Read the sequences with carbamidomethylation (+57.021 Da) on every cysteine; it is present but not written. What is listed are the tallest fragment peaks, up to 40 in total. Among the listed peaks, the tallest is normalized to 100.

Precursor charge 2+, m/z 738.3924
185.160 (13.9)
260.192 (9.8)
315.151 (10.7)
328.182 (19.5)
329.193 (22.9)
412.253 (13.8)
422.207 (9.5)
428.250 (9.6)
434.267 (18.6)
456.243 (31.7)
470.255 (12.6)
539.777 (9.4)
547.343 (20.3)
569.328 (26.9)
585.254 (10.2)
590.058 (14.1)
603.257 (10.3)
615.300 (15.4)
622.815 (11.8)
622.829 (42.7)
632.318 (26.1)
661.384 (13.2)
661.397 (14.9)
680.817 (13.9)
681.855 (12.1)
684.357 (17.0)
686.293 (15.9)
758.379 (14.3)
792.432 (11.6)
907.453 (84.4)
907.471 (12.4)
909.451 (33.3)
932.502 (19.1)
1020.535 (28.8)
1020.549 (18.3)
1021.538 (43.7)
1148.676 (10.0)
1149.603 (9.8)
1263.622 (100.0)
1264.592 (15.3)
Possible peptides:
* IVDQLDMNISSIK, probability 0.99
PTMs: none
Chemical formula: C63H110N16O22S
Calculated monoisotopic mass: 1474.7701 Da
Error: +0.1 ppm
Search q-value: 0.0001
Protein match: Transcription regulator TrmB N-terminal domain-containing protein (NEF87_000855, A0ABY6HMF9)
Residues: 386-398
Residues whose order the peaks leave open: I12-K13
What each peak is: 1263.62: y11, 907.45: y8, 456.24: b4, 1020.54: y9, 569.33: b5, 632.32: y11 2+, 547.34: y5, 328.18: b3, 434.27: y4, 684.36: b6, 661.38: y6, 681.86: y12 2+, 792.43: y7, 260.19: y2, 428.25: a4

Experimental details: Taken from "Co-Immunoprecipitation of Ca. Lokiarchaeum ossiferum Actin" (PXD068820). Source organism: Candidatus Lokiarchaeum ossiferum. The sample: material: formaldehyde-crosslinked cell lysate; treatment: anti-Lokiactin antibody pull-down; extract: immunoprecipitation, on-bead digest. Protease used: trypsin. The mass spectrometer used for acquisition was timsTOF HT.